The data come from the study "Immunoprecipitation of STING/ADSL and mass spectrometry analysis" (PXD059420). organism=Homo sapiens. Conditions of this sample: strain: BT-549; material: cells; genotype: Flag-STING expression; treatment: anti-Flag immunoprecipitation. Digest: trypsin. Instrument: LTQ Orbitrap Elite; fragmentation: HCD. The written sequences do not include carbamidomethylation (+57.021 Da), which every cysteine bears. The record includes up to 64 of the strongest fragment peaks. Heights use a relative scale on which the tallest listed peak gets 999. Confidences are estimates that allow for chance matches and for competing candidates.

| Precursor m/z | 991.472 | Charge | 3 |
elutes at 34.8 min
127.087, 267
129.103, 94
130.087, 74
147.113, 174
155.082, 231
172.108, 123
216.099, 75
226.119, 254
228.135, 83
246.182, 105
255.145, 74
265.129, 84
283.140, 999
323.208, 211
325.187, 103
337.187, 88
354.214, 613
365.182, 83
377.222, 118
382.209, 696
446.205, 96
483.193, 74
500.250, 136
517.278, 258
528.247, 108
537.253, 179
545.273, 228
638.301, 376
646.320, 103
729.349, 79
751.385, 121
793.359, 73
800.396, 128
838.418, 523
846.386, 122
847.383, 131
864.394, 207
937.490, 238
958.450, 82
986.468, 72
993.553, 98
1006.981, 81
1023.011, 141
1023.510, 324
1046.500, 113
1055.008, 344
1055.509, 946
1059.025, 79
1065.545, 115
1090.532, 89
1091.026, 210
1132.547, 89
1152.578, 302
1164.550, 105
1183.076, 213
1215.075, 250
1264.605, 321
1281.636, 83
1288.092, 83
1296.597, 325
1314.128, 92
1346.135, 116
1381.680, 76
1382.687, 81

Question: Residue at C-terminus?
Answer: K = lysine.

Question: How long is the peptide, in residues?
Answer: 26 residues long.

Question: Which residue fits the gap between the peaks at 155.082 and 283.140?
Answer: Observed 128.058, residue mass 128.059, matched to glutamine (Q).

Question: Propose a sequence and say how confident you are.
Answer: GPQVYTM(ox)APPKEEM(ox)TQSQVSITCMVK
Confidence: very strong
Lower-ranked matches: n/a

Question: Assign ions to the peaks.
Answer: 283.14 = b(3), 382.21 = b(4), 354.21 = a(4), 838.42 = y(7), 638.30 = y(5), 1055.01 = y(18)++, 1023.51 = y(18)-CH4SO++ 13C, 1152.58 = y(10), 127.09 = a(2), 517.28 = a(5), 226.12 = int. PQ, 937.49 = y(8), 155.08 = b(2), 545.27 = b(5), 323.21 = int. PPK, 1091.03 = y(19)++ 13C, 864.39 = b(8), 537.25 = y(4), 147.11 = y(1), 1023.01 = y(18)-CH4SO++, 847.38 = b(8)-H2O 13C, 800.40 = b(8)-CH4SO, 846.39 = b(8)-H2O, 751.39 = y(6), 377.22 = y(3), 1065.55 = y(9), 1046.50 = y(18)-NH3++, 528.25 = b(5)-NH3, 246.18 = y(2), 646.32 = b(6), 325.19 = int. PQV, 129.10 = y(1)-H2O, 1090.53 = y(19)++, 265.13 = b(3)-H2O, 365.18 = b(4)-NH3, 228.14 = int. QV, 1382.69 = y(12) 13C, 1381.68 = y(12), 216.10 = int. QS, 130.09 = y(1)-NH3, 255.15 = a(3), 483.19 = int. YTM(ox)A, 793.36 = b(7)

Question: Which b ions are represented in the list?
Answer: b2, b3, b4, b5, b6, b7 and b8.